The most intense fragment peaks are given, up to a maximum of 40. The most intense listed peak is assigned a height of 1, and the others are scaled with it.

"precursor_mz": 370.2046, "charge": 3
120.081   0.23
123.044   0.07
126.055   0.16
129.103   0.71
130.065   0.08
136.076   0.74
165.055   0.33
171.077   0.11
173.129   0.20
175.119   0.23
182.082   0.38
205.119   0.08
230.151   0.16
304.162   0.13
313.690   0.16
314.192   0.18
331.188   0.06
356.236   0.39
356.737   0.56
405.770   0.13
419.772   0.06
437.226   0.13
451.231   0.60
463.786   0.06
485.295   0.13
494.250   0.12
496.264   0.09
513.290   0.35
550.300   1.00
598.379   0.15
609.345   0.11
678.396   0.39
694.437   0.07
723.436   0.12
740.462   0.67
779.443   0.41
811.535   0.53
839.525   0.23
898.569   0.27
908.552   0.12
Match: ESLTKVFER
Certainty: almost certain
Close rivals: n/a
PTMs: none; Share of listed intensity explained: 29%; Bonds covered: 6 of 8; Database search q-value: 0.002; From protein: Protein RRP5 homolog (PDCD11, Q14690); Measured neutral mass: 1107.592 Da; Order taken from the database: E1-L3
Labelled peaks: immonium F at 120.081 | y1 at 175.119 | y2 at 304.162 | y5-NH3^2 at 331.188 | y3 at 451.231 | y4 at 550.300 | y5 at 678.396 | y6 at 779.443

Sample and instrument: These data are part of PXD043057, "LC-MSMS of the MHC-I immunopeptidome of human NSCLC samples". Species of origin: Homo sapiens. The sample: material: lung tumor tissue; clinical group: non-small cell lung carcinoma; extract: MHC class I immunoprecipitation (W6/32), eluted peptides. Which protease was used? None; the peptides were measured undigested. Mass spectrometer used: orbitrap.